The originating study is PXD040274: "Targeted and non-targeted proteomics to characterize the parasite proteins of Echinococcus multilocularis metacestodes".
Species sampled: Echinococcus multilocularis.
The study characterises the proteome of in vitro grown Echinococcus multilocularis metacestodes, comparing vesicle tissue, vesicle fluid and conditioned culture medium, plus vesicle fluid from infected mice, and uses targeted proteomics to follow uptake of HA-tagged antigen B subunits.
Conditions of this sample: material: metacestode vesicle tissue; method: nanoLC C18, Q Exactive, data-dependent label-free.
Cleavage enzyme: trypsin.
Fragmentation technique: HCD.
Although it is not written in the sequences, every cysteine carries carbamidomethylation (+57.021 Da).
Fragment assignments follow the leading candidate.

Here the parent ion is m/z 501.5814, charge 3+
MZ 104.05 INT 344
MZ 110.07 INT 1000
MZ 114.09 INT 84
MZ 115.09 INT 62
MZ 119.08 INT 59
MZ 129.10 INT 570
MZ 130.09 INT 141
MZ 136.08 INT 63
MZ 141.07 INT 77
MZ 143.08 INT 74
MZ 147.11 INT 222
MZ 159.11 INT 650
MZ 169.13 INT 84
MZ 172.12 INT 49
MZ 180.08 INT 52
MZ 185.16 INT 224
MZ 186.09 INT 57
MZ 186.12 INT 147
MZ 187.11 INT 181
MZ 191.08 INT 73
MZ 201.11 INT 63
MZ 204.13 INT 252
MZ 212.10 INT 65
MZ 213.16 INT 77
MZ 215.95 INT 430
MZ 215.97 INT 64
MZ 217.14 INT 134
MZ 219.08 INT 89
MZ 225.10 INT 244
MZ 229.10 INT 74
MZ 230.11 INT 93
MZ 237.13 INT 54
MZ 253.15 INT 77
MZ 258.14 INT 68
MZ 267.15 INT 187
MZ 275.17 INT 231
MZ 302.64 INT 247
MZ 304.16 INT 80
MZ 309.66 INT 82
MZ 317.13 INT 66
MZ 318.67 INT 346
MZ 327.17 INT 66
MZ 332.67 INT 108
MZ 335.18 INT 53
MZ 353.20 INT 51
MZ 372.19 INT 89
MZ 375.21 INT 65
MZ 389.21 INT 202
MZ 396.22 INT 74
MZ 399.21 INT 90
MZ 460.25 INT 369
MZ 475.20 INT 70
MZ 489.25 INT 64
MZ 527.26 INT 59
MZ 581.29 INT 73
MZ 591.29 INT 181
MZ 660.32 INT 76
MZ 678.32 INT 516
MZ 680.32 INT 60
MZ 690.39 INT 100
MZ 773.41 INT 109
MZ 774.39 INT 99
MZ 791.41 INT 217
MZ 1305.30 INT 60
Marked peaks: 104.05 -> immonium M | 110.07 -> immonium H | 129.10 -> y1-H2O | 130.09 -> y1-NH3 | 147.11 -> y1 | 186.09 -> int(AN) | 186.12 -> y2-H2O | 187.11 -> y2-NH3 | 191.08 -> int(SM-CO) | 201.11 -> int(PM-CO) | 204.13 -> y2 | 219.08 -> int(SM) | 225.10 -> b2 | 229.10 -> int(PM) | 258.14 -> y3-NH3 | 275.17 -> y3 | 317.13 -> int(MAN) | 335.18 -> b3-H2O | 353.20 -> b3 | 372.19 -> y4-NH3 | 389.21 -> y4 | 460.25 -> y5 | 581.29 -> b5 | 591.29 -> y6 | 678.32 -> y7 | 791.41 -> y8
Candidates, best first:
- HSKPMMLSMANAGK [99%]
Modifications: none; Chemical formula: C62H107N19O18S3; Share of listed intensity explained: 55%; Cleavages seen: 11 of 13; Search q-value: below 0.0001; Source protein: Peptidyl-prolyl cis-trans isomerase (EmuJ_000920600, A0A068YAK8); Residues: 89-102; Measured neutral mass: 1501.722 Da